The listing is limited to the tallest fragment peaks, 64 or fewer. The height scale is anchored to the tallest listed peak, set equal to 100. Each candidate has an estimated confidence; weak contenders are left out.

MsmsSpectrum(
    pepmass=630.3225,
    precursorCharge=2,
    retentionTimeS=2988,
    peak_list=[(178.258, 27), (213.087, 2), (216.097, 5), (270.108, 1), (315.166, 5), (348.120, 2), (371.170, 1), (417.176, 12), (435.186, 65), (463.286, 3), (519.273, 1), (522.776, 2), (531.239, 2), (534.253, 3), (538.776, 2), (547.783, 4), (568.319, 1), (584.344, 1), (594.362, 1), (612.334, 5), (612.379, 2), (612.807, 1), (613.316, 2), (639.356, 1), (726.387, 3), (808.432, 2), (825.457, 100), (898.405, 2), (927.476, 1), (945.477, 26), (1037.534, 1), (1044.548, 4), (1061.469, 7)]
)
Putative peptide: TNVPRASVPDGF
P(correct): 99%
Molecular formula: C55H86N16O18 | Explained intensity: 81% | Bonds covered: 8 of 11 | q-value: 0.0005 | Source protein: Macrophage migration inhibitory factor (MIF, P14174) | Taxon: Homo sapiens | Order taken from the database: T1-N2, P4-R5, P9-D10
Peak assignments:
213.09,internal PD
216.10,b2
270.11,internal PDG
315.17,b3
417.18,y4-H2O
435.19,y4
519.27,b10++
522.78,y10++
534.25,y5
538.78,b11-H2O++
547.78,b11++
568.32,b5
639.36,b6
726.39,b7
808.43,b8-NH3
825.46,b8
945.48,y9
1037.53,b10
1044.55,y10

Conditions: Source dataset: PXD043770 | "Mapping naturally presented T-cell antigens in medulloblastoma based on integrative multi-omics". Species of origin: Homo sapiens. Sample conditions: material: brain tumor tissue; clinical group: medulloblastoma; extract: HLA class I immunoprecipitation (W6/32). Data were acquired on peptides that had not been treated with a protease. MS2 spectra: CID, acquired on Orbitrap Fusion Lumos.